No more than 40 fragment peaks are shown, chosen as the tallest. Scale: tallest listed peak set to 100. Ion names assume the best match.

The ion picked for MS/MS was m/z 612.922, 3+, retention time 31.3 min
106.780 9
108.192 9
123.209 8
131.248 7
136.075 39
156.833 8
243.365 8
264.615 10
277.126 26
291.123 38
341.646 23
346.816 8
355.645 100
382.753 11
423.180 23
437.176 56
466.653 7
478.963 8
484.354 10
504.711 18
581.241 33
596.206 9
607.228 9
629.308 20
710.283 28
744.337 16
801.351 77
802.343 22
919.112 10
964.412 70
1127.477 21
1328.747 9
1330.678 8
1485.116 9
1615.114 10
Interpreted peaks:
  629.308 y4
  801.351 y6 +GD
  964.412 y7 +Y
  1127.477 y8 +Y
  581.241 b5
  291.123 b5^2
  710.283 b6 +E
  355.645 b6^2
  437.176 b7^2 +Y
  136.075 imm(Y)
Ranked matches:
1. DRN[Deamidated]GHEYYGDYYQR (0.90)
Modified residues: deamidation on N3; Calculated mass: 1835.7499 Da; Source protein: Augurin (ECRG4, Q9H1Z8); Protein's organism: Homo sapiens; Residues whose order the peaks leave open: D1-H5, G9-D10, Y11-R14

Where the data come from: In terms of species, the sample is from Homo sapiens. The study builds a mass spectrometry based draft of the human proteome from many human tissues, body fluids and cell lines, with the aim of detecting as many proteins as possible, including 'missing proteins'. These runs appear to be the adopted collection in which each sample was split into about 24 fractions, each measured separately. Proteins were digested with trypsin. Fragmentation used: HCD.